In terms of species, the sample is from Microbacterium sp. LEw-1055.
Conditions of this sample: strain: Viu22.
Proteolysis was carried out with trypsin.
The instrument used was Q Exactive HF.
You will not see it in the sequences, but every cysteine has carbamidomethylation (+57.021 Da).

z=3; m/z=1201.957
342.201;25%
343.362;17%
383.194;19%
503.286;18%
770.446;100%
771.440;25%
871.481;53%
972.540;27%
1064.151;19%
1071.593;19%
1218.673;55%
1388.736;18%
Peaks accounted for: 503.286 -> y4; 770.446 -> y7 +PVA; 871.481 -> y8 +T; 972.540 -> y9 +T; 1071.593 -> y10 +V; 1218.673 -> y11 +F; 342.201 -> b3 +LVE; 383.194 -> int PVAD
Potential peptides:
  LVEIYQNTQGVLDGAQEAAGGTAVFVTTPVADLQK (confidence 60%)